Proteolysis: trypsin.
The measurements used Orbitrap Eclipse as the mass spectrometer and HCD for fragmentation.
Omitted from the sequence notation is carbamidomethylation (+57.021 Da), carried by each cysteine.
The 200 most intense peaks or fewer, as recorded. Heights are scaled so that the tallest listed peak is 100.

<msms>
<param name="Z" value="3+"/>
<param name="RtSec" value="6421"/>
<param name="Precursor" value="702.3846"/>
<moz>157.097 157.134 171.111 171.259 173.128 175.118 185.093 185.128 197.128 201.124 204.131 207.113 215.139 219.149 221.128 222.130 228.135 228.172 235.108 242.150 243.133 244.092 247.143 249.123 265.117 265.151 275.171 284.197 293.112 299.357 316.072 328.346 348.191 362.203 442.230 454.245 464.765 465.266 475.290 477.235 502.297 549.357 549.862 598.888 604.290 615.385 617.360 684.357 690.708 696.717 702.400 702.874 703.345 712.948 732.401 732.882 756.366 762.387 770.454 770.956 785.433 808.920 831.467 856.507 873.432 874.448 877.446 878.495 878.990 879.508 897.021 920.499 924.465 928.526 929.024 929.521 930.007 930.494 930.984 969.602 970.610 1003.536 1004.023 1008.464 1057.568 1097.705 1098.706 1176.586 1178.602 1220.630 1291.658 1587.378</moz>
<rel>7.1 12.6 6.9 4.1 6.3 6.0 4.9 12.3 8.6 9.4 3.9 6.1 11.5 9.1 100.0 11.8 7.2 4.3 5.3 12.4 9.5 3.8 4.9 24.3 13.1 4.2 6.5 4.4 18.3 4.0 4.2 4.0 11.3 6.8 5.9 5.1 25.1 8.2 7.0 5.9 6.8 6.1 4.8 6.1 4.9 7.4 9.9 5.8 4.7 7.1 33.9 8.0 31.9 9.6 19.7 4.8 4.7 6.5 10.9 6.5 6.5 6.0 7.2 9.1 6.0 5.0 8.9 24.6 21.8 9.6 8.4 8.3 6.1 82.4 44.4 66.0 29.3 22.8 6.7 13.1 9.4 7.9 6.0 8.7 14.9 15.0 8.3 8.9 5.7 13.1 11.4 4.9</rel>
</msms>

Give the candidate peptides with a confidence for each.
TFTSEDDLVKLQILNLGAK (prob. 0.99)

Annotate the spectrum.
201.124 -> y2-NH3, 221.128 -> a2, 222.130 -> a2 13C, 242.150 -> internal-LGA, 249.123 -> b2, 275.171 -> y3, 502.297 -> y5, 549.357 -> y10++, 549.862 -> y10++ 13C, 598.888 -> y11++, 615.385 -> y6, 696.717 -> precursor-NH3+++, 712.948 -> y13++, 770.454 -> y14++, 770.956 -> y14++ 13C, 878.495 -> y16++, 878.990 -> y16++ 13C, 920.499 -> y17-NH3++, 969.602 -> y9, 970.610 -> y9 13C, 1008.464 -> b9, 1097.705 -> y10, 1098.706 -> y10 13C